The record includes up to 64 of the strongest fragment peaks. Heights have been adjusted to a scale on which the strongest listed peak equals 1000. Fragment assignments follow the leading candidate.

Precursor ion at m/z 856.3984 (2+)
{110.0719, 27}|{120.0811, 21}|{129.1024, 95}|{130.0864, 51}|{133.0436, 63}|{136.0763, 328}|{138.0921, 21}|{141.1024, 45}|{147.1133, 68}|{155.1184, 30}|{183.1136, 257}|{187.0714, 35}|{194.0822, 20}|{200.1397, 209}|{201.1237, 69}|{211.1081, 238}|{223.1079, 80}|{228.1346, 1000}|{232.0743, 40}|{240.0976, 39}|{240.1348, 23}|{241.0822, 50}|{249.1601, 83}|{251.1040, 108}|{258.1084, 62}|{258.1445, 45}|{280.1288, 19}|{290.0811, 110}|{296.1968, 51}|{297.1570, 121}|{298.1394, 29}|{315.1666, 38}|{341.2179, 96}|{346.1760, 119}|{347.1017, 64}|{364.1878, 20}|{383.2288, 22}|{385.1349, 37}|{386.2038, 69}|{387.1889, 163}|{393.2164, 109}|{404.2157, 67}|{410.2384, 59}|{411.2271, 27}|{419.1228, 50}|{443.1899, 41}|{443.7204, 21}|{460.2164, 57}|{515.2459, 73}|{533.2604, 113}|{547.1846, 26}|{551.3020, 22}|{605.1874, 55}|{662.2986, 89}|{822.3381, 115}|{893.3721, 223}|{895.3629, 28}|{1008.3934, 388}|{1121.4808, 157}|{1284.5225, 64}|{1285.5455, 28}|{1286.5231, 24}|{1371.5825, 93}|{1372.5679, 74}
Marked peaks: y1 +K 147.1133; y3 +QE 404.2157; y4 +E 533.2604; y5 +E 662.2986; y6 +C[Carbamidomethyl] 822.3381; y7 +A 893.3721; y8 +D 1008.3934; y9 +I 1121.4808; y10 +Y 1284.5225; y11 +S 1371.5825; b2 +LN 228.1346; b3 +L 341.2179; y1-H2O 129.1024; y1-NH3 130.0864; y2-H2O 258.1445; y3-H2O 386.2038; y3-NH3 387.1889; y4-H2O 515.2459; b2-NH3 211.1081; b4-H2O 410.2384; b4-NH3 411.2271; a2 200.1397; internal LS-H2O 183.1136; internal DA 187.0714; internal LS 201.1237; internal SY-CO 223.1079; internal AC[Carbamidomethyl] 232.0743; internal EQ-H2O 240.0976; internal SY 251.1040; internal EQ 258.1084; internal C[Carbamidomethyl]E 290.0811; internal NLS-H2O 297.1570; internal NLS 315.1666; internal LSY-H2O 346.1760; internal DAC[Carbamidomethyl] 347.1017; internal LSY 364.1878; internal C[Carbamidomethyl]EE 419.1228; internal C[Carbamidomethyl]EEQ 547.1846; C(cam) immonium 133.0436; Y immonium 136.0763
Leading candidate: LNLSYIDAC[Carbamidomethyl]EEQEK, almost certain
Modifications: carbamidomethylation on C9 | Chemical formula: C72H114N18O28S | Backbone bonds with an ion: 11 of 13 | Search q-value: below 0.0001 | Source protein: Polyribonucleotide nucleotidyltransferase (pnp, A0AA87NT67) | Precursor neutral mass: 1710.782 Da

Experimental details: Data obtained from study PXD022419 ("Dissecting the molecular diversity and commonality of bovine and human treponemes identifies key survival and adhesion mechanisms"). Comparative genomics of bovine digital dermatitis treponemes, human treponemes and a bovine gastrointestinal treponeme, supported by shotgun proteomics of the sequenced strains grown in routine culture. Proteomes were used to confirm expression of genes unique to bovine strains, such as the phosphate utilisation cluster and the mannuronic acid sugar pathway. Sample details: material: cell pellet. Digestion was done with trypsin. Data were collected on Q Exactive.